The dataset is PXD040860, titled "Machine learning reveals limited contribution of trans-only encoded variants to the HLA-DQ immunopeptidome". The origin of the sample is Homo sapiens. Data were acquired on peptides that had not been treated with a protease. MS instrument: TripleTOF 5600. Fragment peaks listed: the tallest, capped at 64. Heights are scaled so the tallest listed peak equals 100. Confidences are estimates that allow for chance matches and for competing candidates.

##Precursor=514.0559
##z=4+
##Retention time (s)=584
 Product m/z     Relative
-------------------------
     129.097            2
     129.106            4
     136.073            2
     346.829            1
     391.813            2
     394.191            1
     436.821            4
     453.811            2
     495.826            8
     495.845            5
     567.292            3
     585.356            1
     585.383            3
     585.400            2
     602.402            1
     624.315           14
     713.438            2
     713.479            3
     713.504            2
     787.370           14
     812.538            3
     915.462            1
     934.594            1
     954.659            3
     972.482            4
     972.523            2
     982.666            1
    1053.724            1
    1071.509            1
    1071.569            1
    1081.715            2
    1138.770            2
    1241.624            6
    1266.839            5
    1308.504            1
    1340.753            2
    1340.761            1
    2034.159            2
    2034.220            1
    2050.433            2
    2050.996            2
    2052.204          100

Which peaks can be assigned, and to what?
567.29 y5+ | 624.32 y6+ | 787.37 y7+ | 394.19 y7++ | 915.46 y8+ | 972.48 y9+ | 1071.57 y10+ | 1340.75 y13+ | 585.38 b5+ | 713.48 b6+ | 812.54 b7+ | 982.67 b9+ | 1081.72 b10+ | 1266.84 b12+ | 954.66 a9+ | 1053.72 a10+ | 136.07 Imm-Y

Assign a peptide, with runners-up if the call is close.
1. AKRTKKVGIVGKYGTRYGA 0.99

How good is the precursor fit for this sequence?
A theoretical m/z of 514.0562 puts the error at -0.6 ppm.

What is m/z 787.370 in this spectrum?
The peak at m/z 787.370 comes from y7+, that is, the last 7 residues (YGTRYGA), charge 1+.

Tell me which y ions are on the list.
y5, y6, y7, y8, y9, y10 and y13.